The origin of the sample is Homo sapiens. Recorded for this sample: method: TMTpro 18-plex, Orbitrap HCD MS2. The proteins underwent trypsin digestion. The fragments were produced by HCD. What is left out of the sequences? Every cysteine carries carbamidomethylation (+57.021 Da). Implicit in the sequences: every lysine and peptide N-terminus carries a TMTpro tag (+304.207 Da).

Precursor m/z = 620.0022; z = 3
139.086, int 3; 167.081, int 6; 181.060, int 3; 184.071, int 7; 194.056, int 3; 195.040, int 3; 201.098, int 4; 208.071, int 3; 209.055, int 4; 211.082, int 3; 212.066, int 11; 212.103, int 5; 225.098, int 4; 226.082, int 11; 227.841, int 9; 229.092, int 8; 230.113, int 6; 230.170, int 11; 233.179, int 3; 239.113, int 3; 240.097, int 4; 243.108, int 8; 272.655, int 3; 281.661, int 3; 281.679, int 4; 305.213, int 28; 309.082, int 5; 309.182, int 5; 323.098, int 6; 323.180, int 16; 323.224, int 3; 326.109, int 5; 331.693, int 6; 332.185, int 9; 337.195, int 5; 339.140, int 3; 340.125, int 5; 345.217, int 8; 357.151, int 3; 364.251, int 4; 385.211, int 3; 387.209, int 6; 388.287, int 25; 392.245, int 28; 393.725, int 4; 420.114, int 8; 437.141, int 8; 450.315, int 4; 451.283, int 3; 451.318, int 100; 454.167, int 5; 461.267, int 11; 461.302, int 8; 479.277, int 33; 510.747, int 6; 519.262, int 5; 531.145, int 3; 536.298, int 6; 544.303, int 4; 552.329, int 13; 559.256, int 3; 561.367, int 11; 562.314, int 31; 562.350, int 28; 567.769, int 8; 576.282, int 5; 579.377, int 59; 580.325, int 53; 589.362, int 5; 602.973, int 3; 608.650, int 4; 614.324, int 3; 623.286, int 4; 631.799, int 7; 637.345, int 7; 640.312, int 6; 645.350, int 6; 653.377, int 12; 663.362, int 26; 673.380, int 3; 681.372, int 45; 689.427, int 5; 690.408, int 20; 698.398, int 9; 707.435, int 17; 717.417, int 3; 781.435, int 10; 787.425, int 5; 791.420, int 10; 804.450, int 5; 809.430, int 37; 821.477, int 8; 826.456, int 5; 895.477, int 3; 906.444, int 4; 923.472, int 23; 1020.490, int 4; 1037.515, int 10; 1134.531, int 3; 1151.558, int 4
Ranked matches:
1. SSTTQNNNQQK, probability 0.99
PTMs: only the fixed ones | Chemical formula: C63[13C]14H130N20[15N]4O28 | Calculated monoisotopic mass: 1856.9837 Da | Precursor mass error: +0.5 ppm | Intensity explained: 66% | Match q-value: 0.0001 | Taxon: Homo sapiens | Observed mass: 1856.985 Da | Order not shown by the fragments: none
Explained peaks: y1 at 451.318 | y2 at 579.377 | y3 at 707.435 | y4 at 821.477 | b1 at 392.245 | b2 at 479.277 | b3 at 580.325 | b4 at 681.372 | b5 at 809.430 | b6 at 923.472 | b7 at 1037.515 | b8 at 1151.558 | y2-H2O at 561.367 | y2-NH3 at 562.350 | y2-NH3²⁺ at 281.679 | y3-H2O at 689.427 | y3-NH3 at 690.408 | y4-NH3 at 804.450 | b2-H2O at 461.267 | b3-H2O at 562.314 | b4-H2O at 663.362 | b5-H2O at 791.420 | b6-NH3 at 906.444 | b7-NH3 at 1020.490 | b8-NH3 at 1134.531 | a1 at 364.251 | a2 at 451.283 | a3 at 552.329 | a4 at 653.377 | a5 at 781.435 | a6 at 895.477 | parent-NH3³⁺ at 614.324 | int(NN-CO) at 201.098 | int(TQ-H2O) at 212.103 | int(NN) at 229.092 | int(TQ) at 230.113 | int(QN) at 243.108 | int(QNN) at 357.151 | whole tag at 305.213